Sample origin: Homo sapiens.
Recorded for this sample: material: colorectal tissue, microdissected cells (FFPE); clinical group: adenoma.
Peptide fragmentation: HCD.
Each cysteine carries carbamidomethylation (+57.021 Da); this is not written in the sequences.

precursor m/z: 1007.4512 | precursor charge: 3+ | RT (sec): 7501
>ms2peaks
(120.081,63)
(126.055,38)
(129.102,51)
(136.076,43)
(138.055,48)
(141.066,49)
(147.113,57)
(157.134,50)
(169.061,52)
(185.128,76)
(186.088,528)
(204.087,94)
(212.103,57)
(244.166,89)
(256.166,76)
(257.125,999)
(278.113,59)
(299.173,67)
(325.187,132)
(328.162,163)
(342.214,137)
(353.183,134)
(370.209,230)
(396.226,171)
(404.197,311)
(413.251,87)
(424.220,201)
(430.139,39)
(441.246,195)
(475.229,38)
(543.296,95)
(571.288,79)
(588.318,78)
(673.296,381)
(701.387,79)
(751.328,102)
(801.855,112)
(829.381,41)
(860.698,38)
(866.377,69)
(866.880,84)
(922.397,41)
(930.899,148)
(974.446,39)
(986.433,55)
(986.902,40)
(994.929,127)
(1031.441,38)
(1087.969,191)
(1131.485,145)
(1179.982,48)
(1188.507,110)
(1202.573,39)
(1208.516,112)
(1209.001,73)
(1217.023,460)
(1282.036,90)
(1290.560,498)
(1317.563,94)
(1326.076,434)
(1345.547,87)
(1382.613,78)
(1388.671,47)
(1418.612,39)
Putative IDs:
  ANALAFGNSWQEETRPGCGATEPGDCPK (99%)
Calculated monoisotopic mass: 3019.3189 Da
Error: +4.3 ppm
Matched intensity: 81%
Bonds covered: 19 of 27
Species: Homo sapiens
Measured neutral mass: 3019.332 Da
Fragment ions:
257.125,b3
186.088,b2
1290.560,y23^2
1217.023,y22^2
1326.076,y24^2
673.296,y6
404.197,y3
370.209,b4
424.220,b5-17
441.246,b5
1087.969,y19^2
930.899,y17^2
1131.485,y20^2
342.214,a4
353.183,b4-17
994.929,y18^2
801.855,y15^2
1188.507,y21^2
751.328,y14^2
1317.563,y24-17^2
1282.036,y23-17^2
244.166,y2
1345.547,y13
413.251,a5
866.880,y16^2 M+1
571.288,b6-17
588.318,b6
1382.613,y25^2
256.166,ALA internal
185.128,AL internal
866.377,y16^2
299.173,NAL internal
120.081,F immonium
147.113,y1
169.061,b2-17
129.102,y1-18
157.134,AL-28 internal
829.381,b9-17
430.139,PGDC internal
1031.441,y10